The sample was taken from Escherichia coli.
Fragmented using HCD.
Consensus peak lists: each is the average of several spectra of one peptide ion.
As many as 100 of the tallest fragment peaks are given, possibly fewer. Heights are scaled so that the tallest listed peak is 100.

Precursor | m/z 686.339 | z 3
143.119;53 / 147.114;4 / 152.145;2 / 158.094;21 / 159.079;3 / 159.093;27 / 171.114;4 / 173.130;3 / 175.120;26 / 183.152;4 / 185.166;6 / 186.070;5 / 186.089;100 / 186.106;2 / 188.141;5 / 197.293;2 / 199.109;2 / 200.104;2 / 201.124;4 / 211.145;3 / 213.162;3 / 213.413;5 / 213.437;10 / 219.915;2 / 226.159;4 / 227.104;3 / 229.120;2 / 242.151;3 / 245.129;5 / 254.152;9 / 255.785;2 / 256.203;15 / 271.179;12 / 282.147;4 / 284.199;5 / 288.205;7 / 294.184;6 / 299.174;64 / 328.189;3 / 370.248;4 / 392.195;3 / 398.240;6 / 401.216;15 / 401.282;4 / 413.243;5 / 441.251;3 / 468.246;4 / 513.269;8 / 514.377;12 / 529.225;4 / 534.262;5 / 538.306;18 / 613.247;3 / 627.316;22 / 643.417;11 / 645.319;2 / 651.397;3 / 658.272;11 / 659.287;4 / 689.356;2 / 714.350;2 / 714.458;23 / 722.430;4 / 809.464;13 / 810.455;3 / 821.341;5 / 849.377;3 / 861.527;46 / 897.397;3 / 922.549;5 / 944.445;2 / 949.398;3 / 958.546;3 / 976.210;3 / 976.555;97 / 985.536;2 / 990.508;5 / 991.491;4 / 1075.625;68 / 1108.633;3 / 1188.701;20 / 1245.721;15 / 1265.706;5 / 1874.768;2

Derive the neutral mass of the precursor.
Using (m/z − 1.00728) × 3, the mass is 2055.995 Da.

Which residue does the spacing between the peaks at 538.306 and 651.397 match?
It works out to 113.091, which fits leucine or isoleucine (L/I) (residue mass 113.084).

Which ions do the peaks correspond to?
a1 (143.119), y1 (147.114), imm(W) (159.093), b1 (171.114), a2 (271.179), b2-NH3 (282.147), y2 (294.184), b2 (299.174), internal PFF (392.195), y3 (441.251), b4 (529.225), y4 (538.306), y5 (651.397), b5 (658.272), y6 (722.430), y7 (809.464), y7 isotope (810.455), b6 (821.341), y8 (922.549), b7 (949.398), y9 (1108.633)

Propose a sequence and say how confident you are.
[Carbamidomethyl]-LQDDEYQWLSALPFFK
Certainty: 99%
Also possible: none found